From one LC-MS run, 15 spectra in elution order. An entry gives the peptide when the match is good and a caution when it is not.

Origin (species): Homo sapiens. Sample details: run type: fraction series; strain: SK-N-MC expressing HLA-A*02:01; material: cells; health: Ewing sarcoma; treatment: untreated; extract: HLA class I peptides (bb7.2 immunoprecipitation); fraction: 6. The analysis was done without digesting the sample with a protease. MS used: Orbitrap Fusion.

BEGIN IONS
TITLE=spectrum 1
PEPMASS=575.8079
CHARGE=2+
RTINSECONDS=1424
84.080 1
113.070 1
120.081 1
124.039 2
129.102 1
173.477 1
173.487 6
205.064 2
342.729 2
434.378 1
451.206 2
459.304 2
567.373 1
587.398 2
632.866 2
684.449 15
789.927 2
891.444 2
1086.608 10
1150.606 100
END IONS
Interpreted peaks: y4 (459.304), y5 +K (587.398), y6 +P (684.449), y6 2+ (342.729), b2 +GM[+15.9949] (205.064), precursor (1150.606), K-NH3 immonium (84.080), F immonium (120.081)
First choice: GM[+15.9949]FDPKGRKV - 0.90
Modified residues: oxidation on M2; Theoretical neutral mass: 1149.5965 Da; Cleavages seen: 4 of 9; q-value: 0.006; Stretches of unproven order: G1-M2, F3-D4, G7-V10

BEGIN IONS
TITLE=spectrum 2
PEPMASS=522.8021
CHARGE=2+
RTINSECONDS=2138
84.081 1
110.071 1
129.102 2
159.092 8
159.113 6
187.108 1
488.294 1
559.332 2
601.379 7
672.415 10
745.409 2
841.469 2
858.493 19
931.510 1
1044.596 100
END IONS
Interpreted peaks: y5 (601.379), y6 +A (672.415), y7 +W (858.493), b2 +SV (187.108), y7-NH3 (841.469), a2 (159.113), precursor (1044.596), K-NH3 immonium (84.081), W immonium (159.092)
First choice: SVWAGQKRL - 0.90
Modified residues: none; Theoretical neutral mass: 1043.5876 Da; Cleavages seen: 3 of 8; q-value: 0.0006; Stretches of unproven order: S1-V2, G5-L9

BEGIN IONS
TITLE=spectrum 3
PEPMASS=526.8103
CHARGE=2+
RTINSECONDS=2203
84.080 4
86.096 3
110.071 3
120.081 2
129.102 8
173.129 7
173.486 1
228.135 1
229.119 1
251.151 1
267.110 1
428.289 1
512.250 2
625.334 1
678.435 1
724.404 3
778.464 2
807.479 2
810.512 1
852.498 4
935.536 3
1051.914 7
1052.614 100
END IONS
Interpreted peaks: y4 (512.250), y5 +I (625.334), y6 +V (724.404), y7 +K (852.498), b4 (428.289), b6 +IH (678.435), b7 +E (807.479), b8 +Q (935.536), y2-H2O (228.135), y2-NH3 (229.119), a2 (173.129), precursor (1052.614), K-NH3 immonium (84.080), L/I immonium (86.096), H immonium (110.071)
First choice: SLKVIHEQV - 0.99
Modified residues: none; Theoretical neutral mass: 1051.6026 Da; Cleavages seen: 7 of 8; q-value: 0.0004; Stretches of unproven order: S1-L2

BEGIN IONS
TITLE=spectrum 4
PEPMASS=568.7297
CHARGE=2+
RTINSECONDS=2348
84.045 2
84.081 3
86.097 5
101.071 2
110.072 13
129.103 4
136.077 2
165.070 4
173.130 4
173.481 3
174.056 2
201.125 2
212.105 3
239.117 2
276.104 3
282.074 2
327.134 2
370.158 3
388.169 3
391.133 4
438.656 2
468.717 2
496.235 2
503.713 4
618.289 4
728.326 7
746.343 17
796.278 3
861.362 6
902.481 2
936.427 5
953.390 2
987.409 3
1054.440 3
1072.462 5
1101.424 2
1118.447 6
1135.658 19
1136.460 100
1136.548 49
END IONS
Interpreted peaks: y3 +HTM (388.169), y6 +PNF (746.343), y7 +D (861.362), b2 +M[+15.9949]Q (276.104), b3 +D (391.133), b8 (987.409), y3-H2O (370.158), y6-H2O (728.326), b2-CH4SO (212.105), b3-CH4SO (327.134), precursor (1136.460), Q-NH3 immonium (84.045), Q immonium (101.071), H immonium (110.072)
First choice: M[+15.9949]QDPNFHTM - 0.99
Modified residues: oxidation on M1; Theoretical neutral mass: 1135.4427 Da; Cleavages seen: 4 of 8; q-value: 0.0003; Stretches of unproven order: M1-Q2, P4-F6, H7-T8

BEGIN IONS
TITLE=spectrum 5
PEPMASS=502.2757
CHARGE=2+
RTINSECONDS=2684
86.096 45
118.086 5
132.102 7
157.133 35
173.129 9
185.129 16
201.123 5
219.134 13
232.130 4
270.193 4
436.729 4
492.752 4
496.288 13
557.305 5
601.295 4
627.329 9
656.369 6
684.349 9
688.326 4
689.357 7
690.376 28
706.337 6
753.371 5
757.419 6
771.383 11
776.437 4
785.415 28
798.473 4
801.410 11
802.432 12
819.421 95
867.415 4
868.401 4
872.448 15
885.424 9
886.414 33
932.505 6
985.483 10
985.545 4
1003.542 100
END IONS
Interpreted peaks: y1 +I (132.102), y2 +S (219.134), y6 (690.376), y7 +E (819.421), y8 +L (932.505), b2 +AL (185.129), b5 +ESR (557.305), b6 +V (656.369), b7 +E (785.415), b8 +S (872.448), b8 2+ (436.729), y2-H2O (201.123), y7-H2O (801.410), a2 (157.133), a7 (757.419), precursor (1003.542), L/I immonium (86.096)
First choice: ALESRVESI - 0.99
Modified residues: none; Theoretical neutral mass: 1002.5346 Da; Cleavages seen: 7 of 8; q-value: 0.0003; Stretches of unproven order: S4-R5

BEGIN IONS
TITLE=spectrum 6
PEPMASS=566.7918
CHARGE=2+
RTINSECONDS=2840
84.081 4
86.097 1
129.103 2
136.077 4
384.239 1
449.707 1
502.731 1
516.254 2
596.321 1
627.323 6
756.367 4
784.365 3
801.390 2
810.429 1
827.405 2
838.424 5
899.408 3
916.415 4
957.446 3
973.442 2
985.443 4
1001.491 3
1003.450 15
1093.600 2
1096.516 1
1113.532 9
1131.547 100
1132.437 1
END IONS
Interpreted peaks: b3 +RLN (384.239), b5 +PD (596.321), b7 +NQ (838.424), b8 +Y (1001.491), L/I immonium (86.097), Y immonium (136.077)
First choice: RLNPDNQYL - 0.90
Modified residues: none; Theoretical neutral mass: 1131.5673 Da; Cleavages seen: 4 of 8; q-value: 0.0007; Stretches of unproven order: R1-N3, P4-D5, N6-Q7

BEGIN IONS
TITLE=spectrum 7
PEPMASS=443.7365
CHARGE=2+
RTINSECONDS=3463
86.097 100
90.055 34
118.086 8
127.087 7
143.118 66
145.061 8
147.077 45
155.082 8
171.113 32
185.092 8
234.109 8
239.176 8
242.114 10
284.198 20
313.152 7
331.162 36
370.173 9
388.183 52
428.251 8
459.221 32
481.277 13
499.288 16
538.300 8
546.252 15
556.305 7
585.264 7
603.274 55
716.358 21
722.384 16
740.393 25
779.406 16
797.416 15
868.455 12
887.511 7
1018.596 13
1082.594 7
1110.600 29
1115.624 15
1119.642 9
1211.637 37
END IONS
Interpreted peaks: y1 +A (90.055), y2 +G (147.077), y3 +S (234.109), y4 +P (331.162), y5 +G (388.183), y6 +A (459.221), y7 +S (546.252), y8 +G (603.274), y9 +L (716.358), b2 +GL (171.113), b3 +L (284.198), b5 +GS (428.251), b6 +A (499.288), b7 +G (556.305), b9 +PS (740.393), b10 +G (797.416), y4-H2O (313.152), y5-H2O (370.173), y8-H2O (585.264), b6-H2O (481.277), b7-H2O (538.300), b9-H2O (722.384), b10-H2O (779.406), a2 (143.118), internal GP-CO (127.087), internal GS (145.061), internal GP (155.082), internal PS (185.092), internal GPS (242.114), L/I immonium (86.097)
First choice: GLLGSAGPSGA - 0.99
Modified residues: none; Theoretical neutral mass: 885.4556 Da; Cleavages seen: 9 of 10; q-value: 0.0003; Stretches of unproven order: G1-L2

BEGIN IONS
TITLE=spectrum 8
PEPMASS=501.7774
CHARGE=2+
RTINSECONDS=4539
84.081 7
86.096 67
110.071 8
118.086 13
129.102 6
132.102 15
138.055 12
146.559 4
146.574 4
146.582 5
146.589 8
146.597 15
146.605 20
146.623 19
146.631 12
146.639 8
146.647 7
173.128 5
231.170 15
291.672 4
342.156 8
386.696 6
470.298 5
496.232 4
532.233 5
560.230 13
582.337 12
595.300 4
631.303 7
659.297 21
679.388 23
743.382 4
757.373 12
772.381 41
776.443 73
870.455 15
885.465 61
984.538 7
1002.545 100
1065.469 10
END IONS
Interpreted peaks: y1 +V (118.086), y2 +L (231.170), b5 (560.230), b6 +V (659.297), b7 +I (772.381), b7 2+ (386.696), b8 +L (885.465), b5-CH4SO (496.232), b6-CH4SO (595.300), a5 (532.233), a6 (631.303), precursor (1002.545), internal GFH (342.156), L/I immonium (86.096), H immonium (110.071)
First choice: AM[+15.9949]GFHVILV - 0.98
Modified residues: oxidation on M2; Theoretical neutral mass: 1001.5368 Da; Cleavages seen: 4 of 8; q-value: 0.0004; Stretches of unproven order: A1-H5

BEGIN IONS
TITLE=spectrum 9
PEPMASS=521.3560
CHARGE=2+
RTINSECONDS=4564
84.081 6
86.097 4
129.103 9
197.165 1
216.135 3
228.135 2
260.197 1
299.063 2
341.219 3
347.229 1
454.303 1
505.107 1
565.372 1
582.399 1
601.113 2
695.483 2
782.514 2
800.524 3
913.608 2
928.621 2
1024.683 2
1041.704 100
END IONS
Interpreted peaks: y2 +KL (260.197), y3 +S (347.229), y7 (800.524), y8 +L (913.608), b5 (582.399), b6 +I (695.483), b7 +S (782.514), b5-NH3 (565.372), precursor (1041.704), K-NH3 immonium (84.081), L/I immonium (86.097)
First choice: KLLNLISKL - 0.90
Modified residues: none; Theoretical neutral mass: 1040.6958 Da; Cleavages seen: 5 of 8; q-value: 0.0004; Stretches of unproven order: L3-L5, K8-L9

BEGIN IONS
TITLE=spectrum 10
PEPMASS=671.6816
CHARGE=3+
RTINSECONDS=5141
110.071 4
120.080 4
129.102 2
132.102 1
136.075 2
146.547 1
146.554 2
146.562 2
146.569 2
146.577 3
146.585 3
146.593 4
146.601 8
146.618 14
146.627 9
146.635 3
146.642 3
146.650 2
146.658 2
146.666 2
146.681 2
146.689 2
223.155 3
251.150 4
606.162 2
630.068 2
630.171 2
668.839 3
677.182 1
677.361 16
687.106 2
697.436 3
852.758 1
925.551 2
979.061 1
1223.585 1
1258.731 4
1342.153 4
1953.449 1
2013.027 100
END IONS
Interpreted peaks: y1 +L (132.102), y12 (1223.585), b6 (677.361), precursor (2013.027), F immonium (120.080)
First choice: LFTAMIIGCALCVTLPM[+15.9949]SL - 0.60

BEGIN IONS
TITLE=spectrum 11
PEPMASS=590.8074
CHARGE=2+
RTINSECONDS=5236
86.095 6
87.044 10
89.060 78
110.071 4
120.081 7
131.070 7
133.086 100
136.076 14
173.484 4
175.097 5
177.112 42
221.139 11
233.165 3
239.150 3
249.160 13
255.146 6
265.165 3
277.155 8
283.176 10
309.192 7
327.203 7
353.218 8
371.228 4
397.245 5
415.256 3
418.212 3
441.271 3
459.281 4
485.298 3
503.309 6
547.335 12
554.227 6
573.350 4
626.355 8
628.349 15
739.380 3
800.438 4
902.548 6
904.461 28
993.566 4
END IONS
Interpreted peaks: y2 +HV (255.146), y3 +Y (418.212), y5 +PL (628.349), y7 +FE (904.461), b2 +YL (277.155), y6-H2O (739.380), a2 (249.160), L/I immonium (86.095), H immonium (110.071), F immonium (120.081), Y immonium (136.076)
First choice: YLFEPLYHV - 0.99
Modified residues: none; Theoretical neutral mass: 1179.5964 Da; Cleavages seen: 4 of 8; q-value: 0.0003; Stretches of unproven order: Y1-L2, F3-E4, P5-L6, H8-V9

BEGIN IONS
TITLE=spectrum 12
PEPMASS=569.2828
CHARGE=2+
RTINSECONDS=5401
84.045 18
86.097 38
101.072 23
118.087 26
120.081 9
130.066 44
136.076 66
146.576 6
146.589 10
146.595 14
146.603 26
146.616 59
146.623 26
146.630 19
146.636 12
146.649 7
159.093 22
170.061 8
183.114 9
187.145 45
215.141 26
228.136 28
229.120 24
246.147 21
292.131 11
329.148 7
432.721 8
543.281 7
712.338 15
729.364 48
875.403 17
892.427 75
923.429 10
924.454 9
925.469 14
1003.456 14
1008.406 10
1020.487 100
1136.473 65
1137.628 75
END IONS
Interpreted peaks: y1 +V (118.087), y2 +Q (246.147), y7 (923.429), b2 +TL (215.141), b5 +VDN (543.281), b6 +W (729.364), b7 +Y (892.427), b8 +Q (1020.487), y2-H2O (228.136), y2-NH3 (229.120), b6-NH3 (712.338), b7-NH3 (875.403), b8-NH3 (1003.456), a2 (187.145), internal YQ (292.131), internal VDN (329.148), Q-NH3 immonium (84.045), L/I immonium (86.097), Q immonium (101.072), Y immonium (136.076), W immonium (159.093)
First choice: TLVDNWYQV - 0.99
Modified residues: none; Theoretical neutral mass: 1136.5502 Da; Cleavages seen: 5 of 8; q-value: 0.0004; Stretches of unproven order: T1-L2, V3-N5

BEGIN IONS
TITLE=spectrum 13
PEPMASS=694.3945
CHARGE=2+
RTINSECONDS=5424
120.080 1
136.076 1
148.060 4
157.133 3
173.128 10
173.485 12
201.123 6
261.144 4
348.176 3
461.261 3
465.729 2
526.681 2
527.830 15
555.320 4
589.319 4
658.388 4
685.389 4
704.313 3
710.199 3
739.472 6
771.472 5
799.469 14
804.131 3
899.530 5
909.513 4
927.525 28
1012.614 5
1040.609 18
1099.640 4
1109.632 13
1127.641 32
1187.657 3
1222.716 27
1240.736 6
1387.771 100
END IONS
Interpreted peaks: y1 +E (148.060), y2 +L (261.144), y3 +S (348.176), y4 +L (461.261), y5 +Q (589.319), y10 (1187.657), b2 +SL (201.123), b7 (799.469), b8 +Q (927.525), b9 +L (1040.609), b10 +S (1127.641), b11 +L (1240.736), b8-H2O (909.513), b10-H2O (1109.632), b10-H2O 2+ (555.320), b11-H2O (1222.716), a2 (173.128), a7 (771.472), a8 (899.530), a9 (1012.614), a10 (1099.640), precursor-H2O 2+ (685.389), precursor (1387.771)
First choice: SLSERLLQLSLE - 0.99
Modified residues: none; Theoretical neutral mass: 1386.7718 Da; Cleavages seen: 6 of 11; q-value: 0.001; Stretches of unproven order: S1-L2, S3-L7

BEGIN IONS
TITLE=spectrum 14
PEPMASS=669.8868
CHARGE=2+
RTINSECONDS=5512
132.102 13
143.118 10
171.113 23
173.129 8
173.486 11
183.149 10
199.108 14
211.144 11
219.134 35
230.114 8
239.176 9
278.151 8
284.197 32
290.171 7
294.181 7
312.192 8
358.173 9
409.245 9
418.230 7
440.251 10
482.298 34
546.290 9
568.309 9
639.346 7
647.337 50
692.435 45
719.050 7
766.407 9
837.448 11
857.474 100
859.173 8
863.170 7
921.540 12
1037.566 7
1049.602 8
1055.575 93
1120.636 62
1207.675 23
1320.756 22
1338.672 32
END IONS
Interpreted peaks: y1 +L (132.102), y2 +S (219.134), y3 +A (290.171), y4 +Q (418.230), y5 +Q (546.290), y6 +T (647.337), y8 +PI (857.474), y10 +PT (1055.575), b2 +GL (171.113), b3 +L (284.197), b5 +PT (482.298), b7 +PI (692.435), b9 +TQ (921.540), b10 +Q (1049.602), b11 +A (1120.636), b12 +S (1207.675), y10-H2O (1037.566), a2 (143.118), internal LP-CO (183.149), internal PT (199.108), internal LP (211.144), internal TQ (230.114), internal LPT-H2O (294.181), internal LPT (312.192), internal TQQ (358.173), internal LPTP (409.245), internal PITQ (440.251), internal PITQQ (568.309), internal PITQQA (639.346)
First choice: GLLPTPITQQASL - 0.99
Modified residues: none; Theoretical neutral mass: 1337.7555 Da; Cleavages seen: 9 of 12; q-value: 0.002; Stretches of unproven order: G1-L2, P4-T5, P6-I7

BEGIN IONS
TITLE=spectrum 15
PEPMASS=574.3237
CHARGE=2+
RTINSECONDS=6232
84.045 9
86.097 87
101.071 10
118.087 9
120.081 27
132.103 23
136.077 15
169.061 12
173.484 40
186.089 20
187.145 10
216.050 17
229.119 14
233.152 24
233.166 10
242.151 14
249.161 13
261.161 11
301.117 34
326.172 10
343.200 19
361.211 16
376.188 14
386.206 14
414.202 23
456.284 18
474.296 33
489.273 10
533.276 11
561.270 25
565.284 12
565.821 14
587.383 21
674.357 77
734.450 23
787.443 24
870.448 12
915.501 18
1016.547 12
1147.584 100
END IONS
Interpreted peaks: y1 +I (132.103), y2 +T (233.152), y3 +Q (361.211), y4 +I (474.296), y5 +I (587.383), y6 +F (734.450), b2 +GQ (186.089), b3 +D (301.117), b4 +I (414.202), b5 +F (561.270), b6 +I (674.357), b7 +I (787.443), b8 +Q (915.501), b9 +T (1016.547), y3-H2O (343.200), y4-H2O (456.284), b2-NH3 (169.061), a4 (386.206), a5 (533.276), internal DI (229.119), internal IF-CO (233.166), internal IQ (242.151), internal IF (261.161), internal DIF (376.188), internal DIFI (489.273), Q-NH3 immonium (84.045), L/I immonium (86.097), Q immonium (101.071), F immonium (120.081)
First choice: GQDIFIIQTI - 0.99
Modified residues: none; Theoretical neutral mass: 1146.6285 Da; Cleavages seen: 8 of 9; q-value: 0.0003; Stretches of unproven order: G1-Q2